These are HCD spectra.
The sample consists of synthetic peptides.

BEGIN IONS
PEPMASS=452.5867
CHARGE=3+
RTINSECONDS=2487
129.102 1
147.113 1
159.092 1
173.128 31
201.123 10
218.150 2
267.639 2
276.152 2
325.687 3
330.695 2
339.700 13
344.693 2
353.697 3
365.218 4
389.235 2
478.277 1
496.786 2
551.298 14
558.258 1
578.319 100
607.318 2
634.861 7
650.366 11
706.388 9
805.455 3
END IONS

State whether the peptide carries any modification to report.
The answer is no.

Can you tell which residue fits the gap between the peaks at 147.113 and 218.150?
The gap comes to 71.037. The residue that fits is alanine (A), residue mass 71.037.

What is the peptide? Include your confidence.
SLYRSVVWFAK [99%]

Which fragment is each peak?
y1 at 147.113; y2 at 218.150; y3 at 365.218; y4 at 551.298; y4^2+ at 276.152; y5 at 650.366; y5^2+ at 325.687; y8^2+ at 496.786; y9^2+ at 578.319; y10^2+ at 634.861; b2 at 201.123; b5 at 607.318; b6 at 706.388; b6^2+ at 353.697; b7 at 805.455; y1-H2O at 129.102; y4-NH3^2+ at 267.639; b6-H2O^2+ at 344.693; a2 at 173.128; Imm-W at 159.092

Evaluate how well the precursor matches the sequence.
The calculated m/z is 452.5872, so the error is -1.1 ppm.

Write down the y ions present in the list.
y1, y2, y3, y4, y5, y8, y9 and y10.